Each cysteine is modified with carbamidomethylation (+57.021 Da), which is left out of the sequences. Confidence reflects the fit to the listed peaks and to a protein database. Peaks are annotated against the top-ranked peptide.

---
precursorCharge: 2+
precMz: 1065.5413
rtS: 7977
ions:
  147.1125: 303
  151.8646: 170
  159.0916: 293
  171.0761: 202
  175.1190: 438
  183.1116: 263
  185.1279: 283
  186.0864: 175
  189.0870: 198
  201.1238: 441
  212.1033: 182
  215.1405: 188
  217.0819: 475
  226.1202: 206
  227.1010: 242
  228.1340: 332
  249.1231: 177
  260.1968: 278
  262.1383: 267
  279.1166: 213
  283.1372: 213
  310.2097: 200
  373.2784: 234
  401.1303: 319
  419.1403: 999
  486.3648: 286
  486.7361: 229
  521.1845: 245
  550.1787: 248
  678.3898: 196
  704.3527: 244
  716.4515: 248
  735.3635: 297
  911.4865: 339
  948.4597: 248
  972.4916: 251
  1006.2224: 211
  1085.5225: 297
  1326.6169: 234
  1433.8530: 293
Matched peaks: 419.14: b4; 217.08: b2; 401.13: b4-H2O; 147.11: y1; 486.36: y4; 260.20: y2; 716.45: y6; 550.18: b5; 373.28: y3; 189.09: a2
Best match: TDSDMFINVDYLTELLLK
Probability correct: 0.99
Modifications: none | Monoisotopic mass: 2129.0602 Da | Bonds covered: 8 of 17 | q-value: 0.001 | Source protein: Beta-1,3-galactosyltransferase 5 (B3GALT5, Q9Y2C3) | Measured neutral mass: 2129.068 Da

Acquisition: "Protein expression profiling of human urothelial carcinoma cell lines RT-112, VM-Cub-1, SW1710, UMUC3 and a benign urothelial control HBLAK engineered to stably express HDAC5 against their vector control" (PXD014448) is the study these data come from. Organism: Homo sapiens. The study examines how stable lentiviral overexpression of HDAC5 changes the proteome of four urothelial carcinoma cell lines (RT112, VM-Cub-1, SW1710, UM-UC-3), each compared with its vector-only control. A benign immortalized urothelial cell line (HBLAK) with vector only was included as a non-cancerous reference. For digestion, trypsin was used. MS/MS on Q Exactive, fragmentation by HCD.